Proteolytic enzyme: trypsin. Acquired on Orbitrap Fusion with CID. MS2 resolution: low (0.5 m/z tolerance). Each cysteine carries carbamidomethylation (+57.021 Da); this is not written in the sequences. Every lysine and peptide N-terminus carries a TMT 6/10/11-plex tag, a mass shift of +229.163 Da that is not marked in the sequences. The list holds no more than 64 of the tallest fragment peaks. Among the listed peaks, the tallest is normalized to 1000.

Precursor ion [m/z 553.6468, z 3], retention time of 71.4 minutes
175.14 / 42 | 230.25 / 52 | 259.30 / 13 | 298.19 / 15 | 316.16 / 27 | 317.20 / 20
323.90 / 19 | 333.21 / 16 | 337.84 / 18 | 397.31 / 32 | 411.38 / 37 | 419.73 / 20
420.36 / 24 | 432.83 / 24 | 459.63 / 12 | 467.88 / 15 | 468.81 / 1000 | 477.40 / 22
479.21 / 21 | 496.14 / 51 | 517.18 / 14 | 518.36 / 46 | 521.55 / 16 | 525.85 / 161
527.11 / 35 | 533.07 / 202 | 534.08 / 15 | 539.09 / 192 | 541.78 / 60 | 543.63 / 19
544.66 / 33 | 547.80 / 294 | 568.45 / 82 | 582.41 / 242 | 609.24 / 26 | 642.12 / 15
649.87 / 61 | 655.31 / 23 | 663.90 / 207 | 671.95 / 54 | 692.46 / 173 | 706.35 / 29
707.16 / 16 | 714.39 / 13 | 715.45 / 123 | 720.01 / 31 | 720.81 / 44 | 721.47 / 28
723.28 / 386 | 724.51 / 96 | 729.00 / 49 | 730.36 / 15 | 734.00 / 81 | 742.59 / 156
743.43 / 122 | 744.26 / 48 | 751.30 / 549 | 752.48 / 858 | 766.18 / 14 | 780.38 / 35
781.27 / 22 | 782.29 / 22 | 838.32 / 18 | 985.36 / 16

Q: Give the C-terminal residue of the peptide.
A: R, that is, arginine.

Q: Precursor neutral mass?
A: Mass (neutral) 1657.919 Da, computed as (m/z − 1.00728) × 3.

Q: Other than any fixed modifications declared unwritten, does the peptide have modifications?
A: No, none.

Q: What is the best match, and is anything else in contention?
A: SKFDNLYGTR
Probability correct: 99%
Runners-up: n/a

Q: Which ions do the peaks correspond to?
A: 468.81 b4^2, 723.28 y6, 547.80 parent-H2O^3, 582.41 b6^2, 663.90 b7^2, 692.46 b8^2, 525.85 b5^2, 734.00 b9-H2O^2, 671.95 y9^2, 496.14 y4, 175.14 y1, 706.35 y6-NH3, 316.16 y3-NH3, 609.24 y5, 479.21 y4-NH3, 707.16 y6-NH3 iso1

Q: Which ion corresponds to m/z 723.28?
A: The m/z 723.28 peak is y6, meaning the last 6 residues (NLYGTR), charge 1+.